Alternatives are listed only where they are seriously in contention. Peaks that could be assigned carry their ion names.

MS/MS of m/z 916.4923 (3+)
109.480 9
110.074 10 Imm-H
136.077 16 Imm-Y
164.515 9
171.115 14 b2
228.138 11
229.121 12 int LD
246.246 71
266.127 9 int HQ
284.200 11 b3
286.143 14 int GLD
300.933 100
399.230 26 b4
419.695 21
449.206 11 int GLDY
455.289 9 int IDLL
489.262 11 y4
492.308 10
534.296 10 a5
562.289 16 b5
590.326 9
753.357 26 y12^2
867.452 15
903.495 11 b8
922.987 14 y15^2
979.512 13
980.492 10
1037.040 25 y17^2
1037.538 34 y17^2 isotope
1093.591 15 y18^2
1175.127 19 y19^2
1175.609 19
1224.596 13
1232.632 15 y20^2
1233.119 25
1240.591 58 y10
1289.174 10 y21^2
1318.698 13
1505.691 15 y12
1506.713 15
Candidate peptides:
1. LGLDYIDLLLIHQPYNDVYGAWR | good
Modified residues: none | Calculated mass: 2746.4119 Da | Precursor mass error: +15.7 ppm | Intensity explained: 53% | Cleavages seen: 9 of 22 | Observed mass: 2746.455 Da | Order not fixed by the main ion series: L1-G2, D7-L8, H12-Q13, P14-Y19, G20-R23

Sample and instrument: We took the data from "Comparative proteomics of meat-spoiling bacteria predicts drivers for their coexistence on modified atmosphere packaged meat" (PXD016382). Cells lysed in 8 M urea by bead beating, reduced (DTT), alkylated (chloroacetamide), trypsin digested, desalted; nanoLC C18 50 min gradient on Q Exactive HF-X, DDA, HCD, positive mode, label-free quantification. Recorded for this sample: material: bacterial cells; medium: meat simulation medium; time: exponential growth phase. The proteins underwent trypsin digestion. Which instrument and fragmentation? Q Exactive HF-X and HCD.